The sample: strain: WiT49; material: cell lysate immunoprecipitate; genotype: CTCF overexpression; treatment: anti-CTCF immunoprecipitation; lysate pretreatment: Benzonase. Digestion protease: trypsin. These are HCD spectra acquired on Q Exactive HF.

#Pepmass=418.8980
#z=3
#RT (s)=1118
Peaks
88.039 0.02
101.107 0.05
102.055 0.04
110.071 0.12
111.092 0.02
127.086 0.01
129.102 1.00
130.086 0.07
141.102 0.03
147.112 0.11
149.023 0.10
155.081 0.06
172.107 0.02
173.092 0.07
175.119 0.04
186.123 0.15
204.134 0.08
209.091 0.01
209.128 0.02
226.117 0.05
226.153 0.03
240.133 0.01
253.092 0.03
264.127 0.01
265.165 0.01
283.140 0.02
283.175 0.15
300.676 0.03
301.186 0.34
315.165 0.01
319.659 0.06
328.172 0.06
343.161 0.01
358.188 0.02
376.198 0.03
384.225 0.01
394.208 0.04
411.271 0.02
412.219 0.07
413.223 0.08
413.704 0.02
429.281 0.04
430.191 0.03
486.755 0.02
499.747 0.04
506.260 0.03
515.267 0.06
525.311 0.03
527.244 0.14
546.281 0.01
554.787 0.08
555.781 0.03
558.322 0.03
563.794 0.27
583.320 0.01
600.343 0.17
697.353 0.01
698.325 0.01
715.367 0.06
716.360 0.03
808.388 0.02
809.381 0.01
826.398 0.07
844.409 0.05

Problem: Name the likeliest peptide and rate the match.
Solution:
#1 KPGKEDGNKPGK: near certain

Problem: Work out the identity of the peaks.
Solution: 129.102: y1-H2O, 301.186: y3, 563.794: y11²⁺, 600.343: y6, 186.123: y2-H2O, 283.175: b3, 527.244: int PGKED, 147.112: y1, 554.787: b11²⁺, 204.134: y2, 413.223: p-NH3³⁺, 826.398: b8, 130.086: y1-NH3, 412.219: int PGKE, 715.367: y7, 515.267: y10²⁺, 319.659: b6-NH3²⁺, 155.081: int PG, 328.172: b6²⁺, 101.107: a1, 844.409: y8, 429.281: y4, 102.055: imm(E), 300.676: y6²⁺, 226.153: b2, 430.191: int GKED, 376.198: y11³⁺, 506.260: y10-H2O²⁺, 486.755: y9²⁺, 88.039: imm(D), 358.188: y7²⁺, 808.388: b8-H2O, 413.704: b8²⁺, 411.271: b4, 209.128: b2-NH3, 127.086: int PG-CO, 315.165: int GKE, 697.353: y7-H2O, 546.281: b11-NH3²⁺, 265.165: b3-H2O, 583.320: y6-NH3, 809.381: b8-NH3